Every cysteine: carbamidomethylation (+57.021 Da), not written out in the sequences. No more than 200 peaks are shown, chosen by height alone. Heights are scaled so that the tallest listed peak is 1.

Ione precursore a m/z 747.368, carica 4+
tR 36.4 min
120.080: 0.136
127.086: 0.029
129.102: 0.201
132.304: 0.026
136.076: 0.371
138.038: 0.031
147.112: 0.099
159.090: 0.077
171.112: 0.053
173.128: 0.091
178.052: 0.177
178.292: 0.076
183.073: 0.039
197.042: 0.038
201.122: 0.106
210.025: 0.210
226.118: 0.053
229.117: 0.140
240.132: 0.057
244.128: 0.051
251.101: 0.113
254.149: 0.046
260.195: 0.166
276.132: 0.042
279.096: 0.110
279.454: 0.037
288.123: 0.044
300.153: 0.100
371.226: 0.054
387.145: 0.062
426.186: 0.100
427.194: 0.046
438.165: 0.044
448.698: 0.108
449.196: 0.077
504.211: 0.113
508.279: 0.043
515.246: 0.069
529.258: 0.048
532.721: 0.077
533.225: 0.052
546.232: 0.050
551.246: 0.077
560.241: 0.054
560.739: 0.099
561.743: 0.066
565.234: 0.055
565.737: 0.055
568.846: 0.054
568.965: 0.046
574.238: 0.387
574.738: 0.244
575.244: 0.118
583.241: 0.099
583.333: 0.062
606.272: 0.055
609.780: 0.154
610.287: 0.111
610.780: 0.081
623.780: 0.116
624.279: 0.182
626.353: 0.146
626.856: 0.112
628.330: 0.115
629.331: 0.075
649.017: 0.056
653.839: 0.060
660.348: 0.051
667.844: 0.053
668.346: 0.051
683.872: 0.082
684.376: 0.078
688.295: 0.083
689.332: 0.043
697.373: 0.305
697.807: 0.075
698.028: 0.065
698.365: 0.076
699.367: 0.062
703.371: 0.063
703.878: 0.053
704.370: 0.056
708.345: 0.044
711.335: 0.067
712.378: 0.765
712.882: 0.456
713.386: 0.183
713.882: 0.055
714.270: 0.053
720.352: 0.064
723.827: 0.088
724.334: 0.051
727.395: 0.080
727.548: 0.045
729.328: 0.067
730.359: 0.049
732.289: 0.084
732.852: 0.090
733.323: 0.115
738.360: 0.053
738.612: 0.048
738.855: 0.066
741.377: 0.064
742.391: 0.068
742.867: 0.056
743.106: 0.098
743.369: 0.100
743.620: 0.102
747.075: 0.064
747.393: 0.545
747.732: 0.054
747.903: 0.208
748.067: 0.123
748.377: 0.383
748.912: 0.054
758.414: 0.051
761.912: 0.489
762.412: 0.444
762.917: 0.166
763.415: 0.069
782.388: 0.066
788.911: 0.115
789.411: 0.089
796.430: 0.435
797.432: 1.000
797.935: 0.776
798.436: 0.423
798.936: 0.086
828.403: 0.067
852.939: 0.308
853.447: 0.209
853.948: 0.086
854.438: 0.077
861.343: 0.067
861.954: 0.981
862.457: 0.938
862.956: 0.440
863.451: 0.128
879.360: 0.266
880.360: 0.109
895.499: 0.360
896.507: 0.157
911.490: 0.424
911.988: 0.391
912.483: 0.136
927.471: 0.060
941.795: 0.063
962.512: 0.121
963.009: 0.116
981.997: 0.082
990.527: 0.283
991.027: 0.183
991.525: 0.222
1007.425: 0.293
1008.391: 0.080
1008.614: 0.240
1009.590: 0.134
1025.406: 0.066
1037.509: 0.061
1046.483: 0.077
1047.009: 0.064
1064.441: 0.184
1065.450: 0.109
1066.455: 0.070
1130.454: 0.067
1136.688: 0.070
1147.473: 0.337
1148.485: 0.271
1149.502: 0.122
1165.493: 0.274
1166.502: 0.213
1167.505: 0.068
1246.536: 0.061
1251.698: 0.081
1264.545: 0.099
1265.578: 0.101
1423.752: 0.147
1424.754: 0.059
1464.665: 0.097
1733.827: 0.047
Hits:
1. YDSAHGTFQGTVEAVGDDKLVVNGHEIK [99%]
Molecular formula: C130H200N36O45
Calculated monoisotopic mass: 2985.4468 Da
Intensity explained: 71%
Measured neutral mass: 2985.443 Da
Stretches of unproven order: S3-T7, K19-L20, N23-E26
Peak labels: 147.112 -> y1, 260.195 -> y2, 697.373 -> y6, 796.430 -> y7, 895.499 -> y8, 1136.688 -> y10, 568.846 -> y10++, 1251.698 -> y11, 626.353 -> y11++, 683.872 -> y12++, 1423.752 -> y13, 712.378 -> y13++, 761.912 -> y14++, 508.279 -> y14+++, 797.432 -> y15++, 861.954 -> y16++, 911.490 -> y17++, 990.527 -> y19++, 703.371 -> y20+++, 941.795 -> y27+++, 279.096 -> b2, 732.289 -> b7, 879.360 -> b8, 1007.425 -> b9, 504.211 -> b9++, 1064.441 -> b10, 532.721 -> b10++, 1165.493 -> b11, 583.241 -> b11++, 1264.545 -> b12, 1464.665 -> b14, 1046.483 -> b20++, 129.102 -> y1-H2O, 371.226 -> y3-H2O, 788.911 -> y15-NH3++, 852.939 -> y16-H2O++, 981.997 -> y19-NH3++, 714.270 -> b7-H2O, 861.343 -> b8-H2O, 1147.473 -> b11-H2O, 574.238 -> b11-H2O++, 1246.536 -> b12-H2O, 623.780 -> b12-H2O++, 624.279 -> b12-NH3++, 688.295 -> b13-H2O++, 723.827 -> b14-H2O++, 251.101 -> a2, 742.867 -> parent-H2O++++, 743.106 -> parent-NH3++++, 171.112 -> int AV, 173.128 -> int TV-CO, 201.122 -> int TV, 229.117 -> int VE, 244.128 -> int DK, 276.132 -> int FQ, 300.153 -> int VEA, 120.080 -> imm F, 136.076 -> imm Y, 533.225 -> b10++ M+1, 574.738 -> b11-H2O++ M+1, 575.244 -> b11-H2O++ M+2, 626.856 -> y11++ M+1, 684.376 -> y12++ M+1, 712.882 -> y13++ M+1, 713.386 -> y13++ M+2, 713.882 -> y13++ M+3, 724.334 -> b14-H2O++ M+1, 762.412 -> y14++ M+1, 762.917 -> y14++ M+2, 763.415 -> y14++ M+3, 789.411 -> y15-NH3++ M+1, 797.935 -> y15++ M+1, 798.436 -> y15++ M+2, 798.936 -> y15++ M+3, 853.447 -> y16-H2O++ M+1, 853.948 -> y16-H2O++ M+2, 862.457 -> y16++ M+1, 862.956 -> y16++ M+2, 863.451 -> y16++ M+3, 880.360 -> b8 M+1, 896.507 -> y8 M+1, 911.988 -> y17++ M+1, 912.483 -> y17++ M+2, 991.027 -> y19++ M+1, 991.525 -> y19++ M+2, 1065.450 -> b10 M+1, 1066.455 -> b10 M+2, 1148.485 -> b11-H2O M+1, 1166.502 -> b11 M+1, 1167.505 -> b11 M+2, 1424.754 -> y13 M+1

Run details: Protease: trypsin. Mass spectrometer: LTQ Orbitrap Elite. Fragmentation method: HCD.